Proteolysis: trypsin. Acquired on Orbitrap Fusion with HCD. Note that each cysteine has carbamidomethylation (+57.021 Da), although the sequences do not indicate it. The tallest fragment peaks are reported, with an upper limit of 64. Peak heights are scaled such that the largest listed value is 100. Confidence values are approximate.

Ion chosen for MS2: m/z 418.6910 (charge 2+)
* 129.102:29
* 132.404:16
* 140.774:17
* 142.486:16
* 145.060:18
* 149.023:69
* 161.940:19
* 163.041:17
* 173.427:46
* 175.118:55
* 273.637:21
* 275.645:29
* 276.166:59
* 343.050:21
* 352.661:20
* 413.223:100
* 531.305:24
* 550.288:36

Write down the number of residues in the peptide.
The peptide has 7 residues.

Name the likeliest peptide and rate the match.
DGNHHTR (firm, 98%)

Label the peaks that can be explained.
413.223,y3
276.166,y2
175.118,y1
550.288,y4
275.645,y4^2
352.661,y6-NH3^2
145.060,a2

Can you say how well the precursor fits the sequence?
Theoretical m/z 418.6915; mass error -1.3 ppm.

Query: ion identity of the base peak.
m/z 413.223: y3, the last 3 residues (HTR), charge 1+.

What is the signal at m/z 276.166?
You are looking at y2 at m/z 276.166, which corresponds to the last 2 residues (TR), charge 1+.